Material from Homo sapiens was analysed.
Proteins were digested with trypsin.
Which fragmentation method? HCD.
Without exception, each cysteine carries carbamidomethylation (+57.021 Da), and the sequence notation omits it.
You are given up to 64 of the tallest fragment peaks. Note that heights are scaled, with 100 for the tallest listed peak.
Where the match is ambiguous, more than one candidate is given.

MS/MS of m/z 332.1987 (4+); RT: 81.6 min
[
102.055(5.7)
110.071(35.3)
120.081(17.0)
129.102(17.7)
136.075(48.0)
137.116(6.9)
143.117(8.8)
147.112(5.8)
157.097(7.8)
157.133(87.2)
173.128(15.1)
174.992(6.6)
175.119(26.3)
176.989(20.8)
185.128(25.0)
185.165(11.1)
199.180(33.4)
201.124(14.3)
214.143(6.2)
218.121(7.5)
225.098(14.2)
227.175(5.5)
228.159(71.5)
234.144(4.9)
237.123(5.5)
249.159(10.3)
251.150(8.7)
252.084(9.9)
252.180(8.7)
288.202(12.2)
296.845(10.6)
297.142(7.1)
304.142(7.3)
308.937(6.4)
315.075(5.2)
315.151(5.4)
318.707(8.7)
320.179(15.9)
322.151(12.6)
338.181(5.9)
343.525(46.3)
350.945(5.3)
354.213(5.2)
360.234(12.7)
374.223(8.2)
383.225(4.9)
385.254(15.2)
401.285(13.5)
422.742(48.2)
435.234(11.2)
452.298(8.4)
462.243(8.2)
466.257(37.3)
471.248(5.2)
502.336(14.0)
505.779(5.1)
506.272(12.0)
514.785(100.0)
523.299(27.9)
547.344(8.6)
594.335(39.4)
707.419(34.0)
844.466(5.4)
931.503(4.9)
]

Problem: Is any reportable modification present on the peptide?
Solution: The answer is no.

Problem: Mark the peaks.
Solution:
y(1) +R: 175.119
y(3) +GK: 360.234
y(4) +Y: 523.299
y(5) +A: 594.335
y(6) +L: 707.419
y(6)^2: 354.213
y(7)^2 +H: 422.742
y(8) +S: 931.503
y(8)^2: 466.257
y(9)^2 +P: 514.785
y(9)^3: 343.525
b(2) +AI: 185.128
y(4)-NH3: 506.272
y(9)-H2O^2: 505.779
a(2): 157.133
internal II-CO: 199.180
internal SH: 225.098
internal II: 227.175
internal HL: 251.150
internal PSH-H2O: 304.142
internal PSH: 322.151
internal SHL: 338.181
internal IPSH: 435.234
imm(H): 110.071
imm(Y): 136.075

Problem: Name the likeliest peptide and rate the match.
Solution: AIIPSHLAYGKR
Est. probability: 0.99